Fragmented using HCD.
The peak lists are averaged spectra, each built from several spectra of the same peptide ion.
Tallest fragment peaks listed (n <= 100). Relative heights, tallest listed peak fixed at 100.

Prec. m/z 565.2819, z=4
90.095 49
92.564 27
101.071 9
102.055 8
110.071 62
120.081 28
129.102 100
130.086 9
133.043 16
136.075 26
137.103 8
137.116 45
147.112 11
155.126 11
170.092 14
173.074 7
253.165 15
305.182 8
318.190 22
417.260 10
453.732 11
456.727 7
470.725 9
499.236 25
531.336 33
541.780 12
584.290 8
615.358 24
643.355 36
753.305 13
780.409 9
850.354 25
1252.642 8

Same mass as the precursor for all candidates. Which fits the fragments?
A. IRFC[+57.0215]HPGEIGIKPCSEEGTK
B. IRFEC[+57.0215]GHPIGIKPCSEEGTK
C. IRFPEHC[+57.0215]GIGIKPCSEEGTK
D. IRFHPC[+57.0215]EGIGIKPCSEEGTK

Result: C, IRFPEHC[+57.0215]GIGIKPCSEEGTK. A count of matched b and y ions gives 7 for A, 7 for B, 10 for C and 8 for D.

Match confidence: 0.99
Peaks accounted for: {"102.055": "E immonium", "110.071": "H immonium", "120.081": "F immonium", "129.102": "y1-H2O", "130.086": "y1-NH3", "133.043": "C(cam) immonium", "147.112": "y1", "253.165": "b2-NH3", "305.182": "y3", "417.260": "b3", "470.725": "b7++", "499.236": "b8++", "584.290": "b10++", "615.358": "a5", "643.355": "b5", "753.305": "y7", "780.409": "b6", "850.354": "y8"}